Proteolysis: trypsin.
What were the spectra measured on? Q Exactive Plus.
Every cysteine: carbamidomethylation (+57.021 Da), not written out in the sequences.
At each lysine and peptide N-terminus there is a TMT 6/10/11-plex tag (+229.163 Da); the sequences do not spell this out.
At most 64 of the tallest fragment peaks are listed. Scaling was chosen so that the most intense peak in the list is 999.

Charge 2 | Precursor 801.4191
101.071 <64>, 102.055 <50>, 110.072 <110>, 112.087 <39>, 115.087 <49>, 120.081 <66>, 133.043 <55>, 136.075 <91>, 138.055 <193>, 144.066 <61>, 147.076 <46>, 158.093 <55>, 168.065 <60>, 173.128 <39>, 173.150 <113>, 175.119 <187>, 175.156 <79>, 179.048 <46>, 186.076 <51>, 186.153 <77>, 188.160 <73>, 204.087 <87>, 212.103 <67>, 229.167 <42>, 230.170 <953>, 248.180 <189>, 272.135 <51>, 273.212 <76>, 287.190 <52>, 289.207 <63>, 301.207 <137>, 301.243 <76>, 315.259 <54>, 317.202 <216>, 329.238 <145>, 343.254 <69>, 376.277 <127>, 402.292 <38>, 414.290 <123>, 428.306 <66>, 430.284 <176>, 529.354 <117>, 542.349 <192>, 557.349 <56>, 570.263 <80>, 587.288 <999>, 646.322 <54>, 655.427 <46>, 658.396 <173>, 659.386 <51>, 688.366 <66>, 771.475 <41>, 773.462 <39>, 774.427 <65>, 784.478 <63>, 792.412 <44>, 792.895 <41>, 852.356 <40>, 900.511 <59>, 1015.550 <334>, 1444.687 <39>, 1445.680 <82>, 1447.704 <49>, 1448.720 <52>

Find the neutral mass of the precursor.
M = (m/z − 1.00728) × 2 = 1600.824 Da.

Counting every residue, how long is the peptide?
Number of residues: 12.

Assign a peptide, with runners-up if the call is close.
SIVELEDPNSNR
Assignment confidence: 0.99
Also possible: none

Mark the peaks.
102.06 (immonium E); 112.09 (immonium R-NH3); 158.09 (y1-NH3); 175.12 (y1); 230.17 (whole tag); 272.14 (y2-NH3); 289.21 (a1); 317.20 (b1); 402.29 (a2); 430.28 (b2); 529.35 (b3); 570.26 (y5-NH3); 587.29 (y5); 658.40 (b4); 771.48 (b5); 792.41 (precursor-H2O++); 1015.55 (b7)

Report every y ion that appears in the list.
y1 and y5.

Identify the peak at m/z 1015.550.
m/z 1015.550 is due to b7, that is, the first 7 residues (SIVELED), charge 1+.

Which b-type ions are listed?
b1, b2, b3, b4, b5 and b7.